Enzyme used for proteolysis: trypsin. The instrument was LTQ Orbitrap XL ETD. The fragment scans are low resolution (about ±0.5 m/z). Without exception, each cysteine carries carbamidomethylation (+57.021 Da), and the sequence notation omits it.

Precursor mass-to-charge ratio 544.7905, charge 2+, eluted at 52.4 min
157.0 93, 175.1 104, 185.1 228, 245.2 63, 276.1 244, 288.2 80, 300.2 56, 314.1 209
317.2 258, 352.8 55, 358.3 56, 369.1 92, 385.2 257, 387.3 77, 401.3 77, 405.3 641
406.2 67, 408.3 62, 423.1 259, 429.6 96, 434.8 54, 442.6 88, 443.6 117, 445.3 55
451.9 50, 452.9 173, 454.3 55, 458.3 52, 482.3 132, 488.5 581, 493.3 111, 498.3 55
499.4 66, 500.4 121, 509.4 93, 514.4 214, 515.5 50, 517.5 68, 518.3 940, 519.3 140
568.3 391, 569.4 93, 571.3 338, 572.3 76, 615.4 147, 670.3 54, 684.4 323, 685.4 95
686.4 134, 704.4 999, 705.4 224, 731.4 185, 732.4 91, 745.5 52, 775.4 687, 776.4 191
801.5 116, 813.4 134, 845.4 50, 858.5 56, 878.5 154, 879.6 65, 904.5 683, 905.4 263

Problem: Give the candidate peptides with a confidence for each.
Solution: ALEAWLETR, near certain

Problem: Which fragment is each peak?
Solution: 175.1 (y1), 276.1 (y2), 405.3 (y3), 518.3 (y4), 704.4 (y5), 352.8 (y5++), 775.4 (y6), 904.5 (y7), 452.9 (y7++), 509.4 (y8++), 185.1 (b2), 314.1 (b3), 385.2 (b4), 571.3 (b5), 684.4 (b6), 813.4 (b7), 686.4 (y5-H2O), 157.0 (y1-H2O or a2), 406.2 (y3 iso1), 519.3 (y4 iso1), 572.3 (b5 iso1), 685.4 (b6 iso1), 705.4 (y5 iso1), 776.4 (y6 iso1), 905.4 (y7 iso1)

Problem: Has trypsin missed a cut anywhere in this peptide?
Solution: None.